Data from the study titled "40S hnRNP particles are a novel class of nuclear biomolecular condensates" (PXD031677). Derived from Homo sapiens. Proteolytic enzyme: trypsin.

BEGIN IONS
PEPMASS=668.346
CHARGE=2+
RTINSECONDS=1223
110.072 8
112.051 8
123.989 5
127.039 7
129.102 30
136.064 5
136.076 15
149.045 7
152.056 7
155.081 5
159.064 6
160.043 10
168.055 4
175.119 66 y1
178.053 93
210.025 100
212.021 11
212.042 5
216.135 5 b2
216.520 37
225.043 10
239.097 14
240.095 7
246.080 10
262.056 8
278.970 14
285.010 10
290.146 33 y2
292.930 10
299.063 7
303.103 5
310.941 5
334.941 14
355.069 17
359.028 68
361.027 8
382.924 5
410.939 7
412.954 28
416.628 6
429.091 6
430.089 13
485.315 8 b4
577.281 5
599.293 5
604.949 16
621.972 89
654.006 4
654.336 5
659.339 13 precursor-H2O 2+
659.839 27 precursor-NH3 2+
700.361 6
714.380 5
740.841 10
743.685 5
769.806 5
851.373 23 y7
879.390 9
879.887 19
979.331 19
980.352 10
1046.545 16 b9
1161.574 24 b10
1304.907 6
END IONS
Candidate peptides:
- SKLRPGFMEDR: 90%
Calculated mass: 1334.6765 Da | Explained intensity: 20% | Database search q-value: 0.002 | From protein: DBIRD complex subunit ZNF326 (ZNF326, Q5BKZ1) | Position in protein: 139-149 | Residues the ladder does not order: S1-K2, L3-R4, P5-E9